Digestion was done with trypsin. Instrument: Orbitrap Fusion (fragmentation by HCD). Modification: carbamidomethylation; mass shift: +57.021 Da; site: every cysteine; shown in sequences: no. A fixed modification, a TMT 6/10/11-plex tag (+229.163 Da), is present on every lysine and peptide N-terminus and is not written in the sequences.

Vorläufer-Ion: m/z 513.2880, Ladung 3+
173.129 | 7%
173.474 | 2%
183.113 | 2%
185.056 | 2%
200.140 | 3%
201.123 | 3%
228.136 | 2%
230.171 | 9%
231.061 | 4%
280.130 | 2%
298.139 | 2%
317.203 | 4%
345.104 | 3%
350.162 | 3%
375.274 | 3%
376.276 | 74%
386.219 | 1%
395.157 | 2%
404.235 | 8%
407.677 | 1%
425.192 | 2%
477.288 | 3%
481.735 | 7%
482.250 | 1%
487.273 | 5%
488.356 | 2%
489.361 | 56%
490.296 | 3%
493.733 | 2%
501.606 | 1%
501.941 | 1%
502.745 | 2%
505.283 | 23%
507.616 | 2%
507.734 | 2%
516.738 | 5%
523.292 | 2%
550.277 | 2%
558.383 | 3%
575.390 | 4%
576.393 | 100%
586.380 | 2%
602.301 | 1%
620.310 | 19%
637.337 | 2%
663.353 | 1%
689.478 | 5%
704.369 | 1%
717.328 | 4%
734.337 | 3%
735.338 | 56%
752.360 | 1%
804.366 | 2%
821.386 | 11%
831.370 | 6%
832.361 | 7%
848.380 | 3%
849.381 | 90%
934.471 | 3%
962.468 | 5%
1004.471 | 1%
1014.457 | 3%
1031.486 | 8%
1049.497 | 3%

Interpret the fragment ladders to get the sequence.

The precursor sits at m/z 513.2880 with charge 3+, so the neutral mass is 1536.842 Da.

From a start of water plus a proton (19.018), the y ions read from the C-terminal end:
y1 376.276: +357.258 = K(+229.16)
y2 489.361: +113.085 = L/I
y3 576.393: +87.032 = S
y4 689.478: +113.085 = L/I
Last y ion to MH+: 848.37 = an unresolved gap

The b series is read from the N-terminus and starts from a proton (1.007):
b1 317.203: +316.196 = S with the terminal +229.16
b2 404.235: +87.032 = S
b3 505.283: +101.048 = T
b4 620.310: +115.027 = perhaps D
b5 735.338: +115.028 = D
b6 849.381: +114.043 = N
b7 962.468: +113.087 = L/I
b8 1049.497: +87.029 = S
End of the b ladder to MH+ - H2O: 470.34 = possibly K(+229.16) + L/I

Partial sequence: SST{115.027}DNLSLK. L is written for L/I.

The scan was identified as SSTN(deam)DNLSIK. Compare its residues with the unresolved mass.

N(deam) accounts for the 115.027 gap (calc. 115.027).
Its calculated mass is 1536.840 Da, and the precursor gives 1536.842.

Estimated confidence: 99%
Peak assignments:
y1: 376.276
y2: 489.361
y3: 576.393
y4: 689.478
b1: 317.203
b2: 404.235
b3: 505.283
b4: 620.310
b5: 735.338
b6: 849.381
b7: 962.468
b8: 1049.497
y3-H2O: 558.383
b3-H2O: 487.273
b4-H2O: 602.301
b5-H2O: 717.328
b6-H2O: 831.370
b6-NH3: 832.361
b8-H2O: 1031.486
a3: 477.288
a6: 821.386
a7: 934.471
parent-NH3+++: 507.616
int. LS-CO: 173.129
int. LS-H2O: 183.113
int. NL-CO: 200.140
int. LS: 201.123
int. NL: 228.136
int. N(deam)D: 231.061
int. N(deam)DN: 345.104
cleaved tag: 230.171